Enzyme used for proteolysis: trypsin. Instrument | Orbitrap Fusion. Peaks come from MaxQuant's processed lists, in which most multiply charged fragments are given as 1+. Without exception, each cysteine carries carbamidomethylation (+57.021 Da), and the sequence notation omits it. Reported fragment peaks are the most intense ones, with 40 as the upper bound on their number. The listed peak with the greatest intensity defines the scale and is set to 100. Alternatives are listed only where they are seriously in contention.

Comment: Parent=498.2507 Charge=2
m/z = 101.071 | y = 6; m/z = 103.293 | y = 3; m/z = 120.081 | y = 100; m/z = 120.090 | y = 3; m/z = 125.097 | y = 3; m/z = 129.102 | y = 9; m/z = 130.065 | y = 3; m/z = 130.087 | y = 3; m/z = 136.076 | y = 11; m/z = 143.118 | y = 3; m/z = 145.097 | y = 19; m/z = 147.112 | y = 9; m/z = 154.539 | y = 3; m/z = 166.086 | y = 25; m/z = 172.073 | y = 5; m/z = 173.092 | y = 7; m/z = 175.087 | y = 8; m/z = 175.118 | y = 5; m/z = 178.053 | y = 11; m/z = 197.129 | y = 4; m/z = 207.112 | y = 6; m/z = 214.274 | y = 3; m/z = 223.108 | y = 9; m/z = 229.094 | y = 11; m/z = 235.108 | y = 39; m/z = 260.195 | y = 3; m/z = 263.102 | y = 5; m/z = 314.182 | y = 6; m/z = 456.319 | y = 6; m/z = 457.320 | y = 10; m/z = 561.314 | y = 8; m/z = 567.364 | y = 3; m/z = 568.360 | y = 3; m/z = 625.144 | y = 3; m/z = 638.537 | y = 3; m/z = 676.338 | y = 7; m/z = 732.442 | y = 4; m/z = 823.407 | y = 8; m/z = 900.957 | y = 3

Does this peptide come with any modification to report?
No, there is none to report.

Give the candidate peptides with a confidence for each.
TAFDWLSR
Est. probability: 95%

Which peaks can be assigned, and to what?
{"immonium F": 120.08, "a2+": 145.10, "b2+": 173.09, "y1+": 175.12, "FD-CO internal": 235.11, "FD internal": 263.10, "y4+": 561.31, "y5+": 676.34, "y6+": 823.41}

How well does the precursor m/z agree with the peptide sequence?
Error in ppm: -0.4 (calculated m/z 498.2509).